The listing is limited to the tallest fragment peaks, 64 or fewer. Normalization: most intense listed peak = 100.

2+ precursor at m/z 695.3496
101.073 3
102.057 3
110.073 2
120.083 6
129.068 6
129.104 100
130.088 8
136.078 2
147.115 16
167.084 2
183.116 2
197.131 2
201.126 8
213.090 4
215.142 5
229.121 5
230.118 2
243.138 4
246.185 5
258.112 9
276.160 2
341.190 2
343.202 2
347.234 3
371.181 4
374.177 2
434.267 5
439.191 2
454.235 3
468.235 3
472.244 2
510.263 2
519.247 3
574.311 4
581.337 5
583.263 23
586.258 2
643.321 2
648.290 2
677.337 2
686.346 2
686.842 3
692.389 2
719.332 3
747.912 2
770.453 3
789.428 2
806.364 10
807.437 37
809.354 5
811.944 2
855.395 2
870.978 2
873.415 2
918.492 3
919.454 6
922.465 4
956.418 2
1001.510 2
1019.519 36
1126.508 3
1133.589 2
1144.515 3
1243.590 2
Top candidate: [Gln->pyro-Glu]-QMKPDPEFSTVK
Assignment confidence: confident
Modified residues: cyclisation to pyroglutamate on the N-terminus
Theoretical neutral mass: 1388.6646 Da
Explained intensity: 76%
Bonds covered: 9 of 11
Residues the ladder does not order: Q1-M2, P6-E7
Peak identities: {"y1": 147.115, "y2": 246.185, "y3": 347.234, "y4": 434.267, "y5": 581.337, "y7": 807.437, "y8": 922.465, "y9": 1019.519, "y9(2+)": 510.263, "y10(2+)": 574.311, "b3": 371.181, "b4": 468.235, "b5": 583.263, "b7": 809.354, "b10": 1144.515, "b11": 1243.590, "y1-H2O": 129.104, "y1-NH3": 130.088, "y7-H2O": 789.428, "y9-H2O": 1001.510, "b10-H2O": 1126.508, "parent-H2O(2+)": 686.346, "parent-NH3(2+)": 686.842, "internal-TV-H2O": 183.116, "internal-TV": 201.126, "internal-PD": 213.090, "internal-KPD": 341.190, "internal-PEF": 374.177, "internal-PDPE": 439.191, "internal-PDPEF": 586.258, "imm Q": 101.073, "imm E": 102.057, "imm F": 120.083}
Probably co-isolated: GAEITISAEGADEK, charge 2, m/z 695.85; its peaks: b2 129.068, b3 258.112, y2 276.160, b5 472.244, y5 519.247, y6 648.290, y7 719.332, y8 806.364, y9 919.454, y11 1133.589

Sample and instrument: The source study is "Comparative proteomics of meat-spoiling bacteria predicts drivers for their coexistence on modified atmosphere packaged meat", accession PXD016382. Sample details: material: bacterial cells; medium: meat simulation medium; time: exponential growth phase. Proteins were subjected to digestion with trypsin. Instrument: Q Exactive HF-X, HCD.